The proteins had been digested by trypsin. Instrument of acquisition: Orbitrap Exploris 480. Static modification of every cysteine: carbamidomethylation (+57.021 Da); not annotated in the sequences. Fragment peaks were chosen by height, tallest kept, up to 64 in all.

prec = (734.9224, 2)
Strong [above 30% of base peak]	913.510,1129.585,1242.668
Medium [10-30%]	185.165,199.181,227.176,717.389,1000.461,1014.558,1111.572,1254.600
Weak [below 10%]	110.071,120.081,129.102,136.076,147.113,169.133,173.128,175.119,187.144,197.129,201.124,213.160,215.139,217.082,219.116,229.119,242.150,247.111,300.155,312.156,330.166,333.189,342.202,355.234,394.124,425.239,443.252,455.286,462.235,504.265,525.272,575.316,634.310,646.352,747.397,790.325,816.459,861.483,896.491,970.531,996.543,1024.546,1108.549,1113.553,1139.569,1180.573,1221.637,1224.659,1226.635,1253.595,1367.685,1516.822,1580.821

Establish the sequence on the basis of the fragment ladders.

The precursor appears at m/z 734.9224 with charge 2+; its neutral mass is 1467.830 Da.

y series, read from the C-terminus, beginning at water plus a proton (19.018):
y1 175.119: +156.101 = R
y3 333.189: +158.070 = a gap that may be A + S, or G + T (this step gives no order)
y4 462.235: +129.046 = E
y5 575.316: +113.081 = L/I
y6 646.352: +71.036 = A
y7 717.389: +71.037 = A
y8 816.459: +99.070 = V
y9 913.510: +97.051 = P
y10 1014.558: +101.048 = T
y11 1129.585: +115.027 = D
y12 1242.668: +113.083 = L/I
From: last y ion; to: whole peptide (MH+); difference: 226.17 = perhaps L/I + L/I

Series: b; read from: N-terminus; start: a proton (1.007):
b2 227.176: +226.169 = perhaps L/I + L/I
b4 455.286: +228.110 = a gap that may be D + L/I, or E + V, or M + P (this step gives no order)

Partial sequence: [gap 226.169]LDTPVAALE[gap 158.070]R. Leu and Ile weigh the same, so both are written L.

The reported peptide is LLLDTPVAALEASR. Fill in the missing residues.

226.169 = LL (calculated 226.168)
158.070 = AS (calculated 158.069)
The peptide's calculated mass is 1467.830 Da.

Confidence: 99%
Ions assigned: y1 at 175.119 | y3 at 333.189 | y4 at 462.235 | y5 at 575.316 | y6 at 646.352 | y7 at 717.389 | y8 at 816.459 | y9 at 913.510 | y10 at 1014.558 | y11 at 1129.585 | y12 at 1242.668 | b2 at 227.176 | b4 at 455.286 | y9-NH3 at 896.491 | y10-H2O at 996.543 | y11-H2O at 1111.572 | y12-H2O at 1224.659 | a2 at 199.181 | internal PV-CO at 169.133 | internal PV at 197.129 | internal LD-CO at 201.124 | internal DT at 217.082 | internal LD at 229.119 | internal VAA at 242.150 | internal LDT-H2O at 312.156 | internal LDT at 330.166 | internal LLD at 342.202 | internal VAAL at 355.234 | internal LLDT at 443.252